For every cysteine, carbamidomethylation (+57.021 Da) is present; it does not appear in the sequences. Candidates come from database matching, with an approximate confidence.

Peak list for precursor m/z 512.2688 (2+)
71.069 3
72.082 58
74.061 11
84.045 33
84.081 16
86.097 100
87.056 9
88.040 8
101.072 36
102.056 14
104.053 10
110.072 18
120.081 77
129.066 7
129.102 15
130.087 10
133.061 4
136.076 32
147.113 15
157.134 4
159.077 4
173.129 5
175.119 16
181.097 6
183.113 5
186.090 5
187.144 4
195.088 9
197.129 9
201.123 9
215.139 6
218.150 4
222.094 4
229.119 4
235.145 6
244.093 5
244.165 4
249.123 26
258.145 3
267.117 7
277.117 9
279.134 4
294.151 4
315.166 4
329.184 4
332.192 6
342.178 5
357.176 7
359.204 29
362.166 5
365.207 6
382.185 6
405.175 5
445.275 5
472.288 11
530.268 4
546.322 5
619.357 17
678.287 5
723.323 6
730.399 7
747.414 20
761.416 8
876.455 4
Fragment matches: y1 +R (175.119) | y3 +PS (359.204) | y4 +I (472.288) | y5 +F (619.357) | y6 +Q (747.414) | y7 +E (876.455) | b2 +FE (277.117) | b3 +Q (405.175) | y3-NH3 (342.178) | y6-H2O(2+) (365.207) | a2 (249.123) | immonium E-H2O (84.045) | immonium L/I (86.097) | immonium Q (101.072) | immonium E (102.056) | immonium F (120.081)
Possible peptides:
  FEQFIPSR 99%
Chemical formula: C48H70N12O13
Precursor error: +4.4 ppm
Intensity explained: 51%
Precursor neutral mass: 1022.523 Da
Order taken from the database: P6-S7

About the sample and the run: Apparently 1 µg total protein injected on a Q Exactive with a 12 cm column at room temperature; acetic acid may have been used in extraction. The sample was digested using trypsin. MS/MS fragmentation: HCD.